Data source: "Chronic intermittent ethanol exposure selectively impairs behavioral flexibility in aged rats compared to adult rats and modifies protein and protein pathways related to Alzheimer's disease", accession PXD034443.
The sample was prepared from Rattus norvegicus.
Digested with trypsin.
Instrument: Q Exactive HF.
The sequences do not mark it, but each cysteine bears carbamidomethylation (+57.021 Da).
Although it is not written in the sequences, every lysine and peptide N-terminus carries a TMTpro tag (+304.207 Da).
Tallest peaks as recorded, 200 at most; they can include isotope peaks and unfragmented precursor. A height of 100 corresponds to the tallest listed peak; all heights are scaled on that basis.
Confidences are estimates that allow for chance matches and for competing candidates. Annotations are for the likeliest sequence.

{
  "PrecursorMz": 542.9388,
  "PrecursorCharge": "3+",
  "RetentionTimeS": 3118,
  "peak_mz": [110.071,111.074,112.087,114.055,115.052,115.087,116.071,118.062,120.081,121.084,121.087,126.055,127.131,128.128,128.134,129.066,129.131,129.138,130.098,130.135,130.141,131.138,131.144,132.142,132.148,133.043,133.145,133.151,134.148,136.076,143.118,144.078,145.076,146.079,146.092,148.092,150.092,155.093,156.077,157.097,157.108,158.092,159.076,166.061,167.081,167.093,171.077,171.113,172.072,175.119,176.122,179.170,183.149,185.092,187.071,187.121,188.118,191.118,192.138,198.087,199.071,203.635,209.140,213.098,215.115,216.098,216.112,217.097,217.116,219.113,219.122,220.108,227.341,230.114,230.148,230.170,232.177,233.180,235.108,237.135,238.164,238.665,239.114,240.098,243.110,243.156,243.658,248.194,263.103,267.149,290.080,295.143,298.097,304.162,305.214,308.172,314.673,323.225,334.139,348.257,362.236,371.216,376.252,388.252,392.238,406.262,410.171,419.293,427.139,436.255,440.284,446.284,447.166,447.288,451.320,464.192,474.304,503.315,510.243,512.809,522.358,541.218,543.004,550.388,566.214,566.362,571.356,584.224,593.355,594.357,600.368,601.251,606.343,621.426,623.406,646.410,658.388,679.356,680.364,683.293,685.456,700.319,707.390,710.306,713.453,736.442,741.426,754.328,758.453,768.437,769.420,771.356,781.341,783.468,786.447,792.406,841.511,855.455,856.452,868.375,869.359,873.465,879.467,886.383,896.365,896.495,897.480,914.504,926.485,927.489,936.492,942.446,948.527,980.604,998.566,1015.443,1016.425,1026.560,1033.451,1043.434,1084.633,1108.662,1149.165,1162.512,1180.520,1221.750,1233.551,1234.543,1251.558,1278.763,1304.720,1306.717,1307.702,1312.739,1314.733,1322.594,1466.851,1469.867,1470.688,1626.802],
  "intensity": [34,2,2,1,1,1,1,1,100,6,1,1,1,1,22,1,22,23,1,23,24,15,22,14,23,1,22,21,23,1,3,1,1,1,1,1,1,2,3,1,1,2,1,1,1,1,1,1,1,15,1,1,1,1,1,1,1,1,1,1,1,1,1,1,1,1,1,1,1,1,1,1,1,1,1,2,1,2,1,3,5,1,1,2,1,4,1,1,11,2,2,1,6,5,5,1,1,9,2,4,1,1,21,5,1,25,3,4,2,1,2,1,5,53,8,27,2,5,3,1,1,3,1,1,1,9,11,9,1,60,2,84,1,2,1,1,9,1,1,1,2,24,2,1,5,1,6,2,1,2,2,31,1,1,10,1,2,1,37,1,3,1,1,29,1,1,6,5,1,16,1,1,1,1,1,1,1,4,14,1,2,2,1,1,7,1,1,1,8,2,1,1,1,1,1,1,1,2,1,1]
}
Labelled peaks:
mz,ion
175.119,y1
304.162,y2
464.192,y3
601.251,y4
700.319,y5
771.356,y6
886.383,y7
1033.451,y8
1180.520,y9
1251.558,y10
376.252,b1
447.288,b2
594.357,b3
741.426,b4
856.452,b5
927.489,b6
1026.560,b7
157.108,y1-H2O
158.092,y1-NH3
447.166,y3-NH3
584.224,y4-NH3
683.293,y5-NH3
754.328,y6-NH3
868.375,y7-H2O
869.359,y7-NH3
1015.443,y8-H2O
1016.425,y8-NH3
1162.512,y9-H2O
1233.551,y10-H2O
348.257,a1
419.293,a2
566.362,a3
998.566,a7
1626.802,precursor
143.118,int. AV-CO
159.076,int. DA-CO
171.113,int. AV
187.071,int. DA
191.118,int. AF-CO
209.140,int. VH-CO
219.113,int. AF
235.108,int. FD-CO
237.135,int. VH
263.103,int. FD
267.149,int. FF-CO
290.080,int. CE
295.143,int. FF
298.097,int. HC
308.172,int. AVH
334.139,int. FDA
410.171,int. FFD
427.139,int. HCE
110.071,immonium H
112.087,immonium R-NH3
120.081,immonium F
133.043,immonium C(cam)
305.214,tag ion
127.131,reporter
128.128,reporter
128.134,reporter
129.131,reporter
129.138,reporter
130.135,reporter
130.141,reporter
131.138,reporter
131.144,reporter
132.142,reporter
132.148,reporter
133.145,reporter
133.151,reporter
134.148,reporter
111.074,immonium H 13C
121.084,immonium F 13C
176.122,y1 13C
Call: AAFFDAVHCER
Reliability: near certain
Could also be: none found
Monoisotopic mass: 1625.7945 Da | Explained intensity: 81% | Protein match: SBF1/SBF2 domain-containing protein (6430548M08Rikl, A6IZL7) | Position in protein: 305-315 | Protein's organism: Rattus norvegicus | Peptide ends: one end was not made by the enzyme